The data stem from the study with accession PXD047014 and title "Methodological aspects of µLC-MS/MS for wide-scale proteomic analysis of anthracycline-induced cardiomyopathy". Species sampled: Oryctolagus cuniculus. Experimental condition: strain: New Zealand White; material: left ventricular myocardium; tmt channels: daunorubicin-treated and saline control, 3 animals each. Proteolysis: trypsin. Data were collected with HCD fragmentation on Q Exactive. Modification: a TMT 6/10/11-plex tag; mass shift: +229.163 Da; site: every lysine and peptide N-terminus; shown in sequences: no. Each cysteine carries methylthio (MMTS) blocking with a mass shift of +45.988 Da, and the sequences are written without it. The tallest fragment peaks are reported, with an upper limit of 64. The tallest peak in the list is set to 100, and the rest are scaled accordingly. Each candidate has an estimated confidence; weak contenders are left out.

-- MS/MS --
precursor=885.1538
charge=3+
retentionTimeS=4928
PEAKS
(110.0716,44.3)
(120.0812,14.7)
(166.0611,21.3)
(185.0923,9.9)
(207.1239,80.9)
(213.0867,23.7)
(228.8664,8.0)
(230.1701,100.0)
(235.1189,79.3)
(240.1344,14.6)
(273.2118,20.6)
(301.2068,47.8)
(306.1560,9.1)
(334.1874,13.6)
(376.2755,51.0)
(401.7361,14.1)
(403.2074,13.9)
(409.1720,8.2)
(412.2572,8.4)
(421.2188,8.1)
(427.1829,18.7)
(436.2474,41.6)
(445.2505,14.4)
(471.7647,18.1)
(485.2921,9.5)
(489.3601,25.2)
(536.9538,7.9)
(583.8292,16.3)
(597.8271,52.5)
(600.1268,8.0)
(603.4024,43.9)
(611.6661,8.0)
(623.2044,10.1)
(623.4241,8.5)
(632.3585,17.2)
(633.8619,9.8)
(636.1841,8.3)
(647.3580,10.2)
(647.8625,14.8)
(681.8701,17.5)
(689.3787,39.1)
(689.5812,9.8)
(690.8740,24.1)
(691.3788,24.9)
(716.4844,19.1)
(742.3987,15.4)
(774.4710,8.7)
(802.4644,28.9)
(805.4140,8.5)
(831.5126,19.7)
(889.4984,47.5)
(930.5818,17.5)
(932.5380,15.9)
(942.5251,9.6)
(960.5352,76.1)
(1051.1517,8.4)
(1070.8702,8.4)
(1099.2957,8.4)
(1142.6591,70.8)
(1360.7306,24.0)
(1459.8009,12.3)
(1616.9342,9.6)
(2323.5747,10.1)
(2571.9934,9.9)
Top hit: APSFGISAPHVSMPDVDINLK (99%)
Mass error: +1.7 ppm; Matched intensity: 78%; Cleavages seen: 17 of 20; Order taken from the database: P2-S3, P9-H10, P14-D15
Explained peaks: y1 at 376.2755, y2 at 489.3601, y3 at 603.4024, y4 at 716.4844, y5 at 831.5126, y6 at 930.5818, y8 at 1142.6591, y10 at 1360.7306, y11 at 1459.8009, b1 at 301.2068, b3 at 485.2921, b4 at 632.3585, b5 at 689.3787, b6 at 802.4644, b7 at 889.4984, b8 at 960.5352, b10^2+ at 597.8271, b11^2+ at 647.3580, b12^2+ at 690.8740, b8-H2O at 942.5251, b12-H2O^2+ at 681.8701, a1 at 273.2118, a6 at 774.4710, a8 at 932.5380, int. PS at 185.0923, int. PH-CO at 207.1239, int. PD at 213.0867, int. PH at 235.1189, int. APH at 306.1560, int. PHV at 334.1874, int. PHVS at 421.2188, int. PDVD at 427.1829, imm. H at 110.0716, imm. F at 120.0812, whole tag at 230.1701, b11^2+ isotope at 647.8625, b12^2+ isotope at 691.3788